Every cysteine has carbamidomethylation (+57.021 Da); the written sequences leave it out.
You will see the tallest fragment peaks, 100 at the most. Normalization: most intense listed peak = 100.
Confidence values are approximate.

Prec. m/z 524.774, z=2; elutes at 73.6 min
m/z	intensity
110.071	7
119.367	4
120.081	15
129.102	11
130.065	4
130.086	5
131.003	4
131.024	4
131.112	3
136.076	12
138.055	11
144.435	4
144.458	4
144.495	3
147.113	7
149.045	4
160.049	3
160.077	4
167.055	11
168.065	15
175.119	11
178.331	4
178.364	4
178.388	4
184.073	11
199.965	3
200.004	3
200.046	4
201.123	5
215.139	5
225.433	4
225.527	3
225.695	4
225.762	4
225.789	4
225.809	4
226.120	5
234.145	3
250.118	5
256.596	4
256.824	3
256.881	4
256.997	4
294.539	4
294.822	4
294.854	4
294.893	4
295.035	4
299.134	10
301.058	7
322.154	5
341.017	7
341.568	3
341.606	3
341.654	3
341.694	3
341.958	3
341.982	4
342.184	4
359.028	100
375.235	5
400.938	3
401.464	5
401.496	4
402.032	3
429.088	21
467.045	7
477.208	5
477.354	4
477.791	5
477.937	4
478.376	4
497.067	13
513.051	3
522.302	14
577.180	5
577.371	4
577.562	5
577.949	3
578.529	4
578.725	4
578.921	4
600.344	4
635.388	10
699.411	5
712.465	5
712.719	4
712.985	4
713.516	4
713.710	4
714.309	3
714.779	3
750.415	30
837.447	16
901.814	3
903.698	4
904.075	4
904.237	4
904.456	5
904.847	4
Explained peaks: 175.119 [y1 +R], 375.235 [y3 +SL], 522.302 [y4 +F], 635.388 [y5 +I], 750.415 [y6 +D], 837.447 [y7 +S], 299.134 [b4], 120.081 [imm F]
Sequence: GGPSDIFSLR, 99%
Modifications: none; Molecular formula: C46H73N13O15; Calculated monoisotopic mass: 1047.5349 Da; Intensity explained: 17%; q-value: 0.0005; Protein: Uncharacterized protein CLU1/cluA/TIF31 involved in mitochondrial morphology/distribution, also found associated with eIF-3 (A0A0F7SHE6); Location: 868-877

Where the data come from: Source species: Phaffia rhodozyma. Sample details: strain: CBS 6938; material: cells; time: 12 h culture; extract: K-ε-GG ubiquitin remnant peptide enrichment. The protease used was trypsin. Instrument and fragmentation method: Q Exactive HF-X, HCD.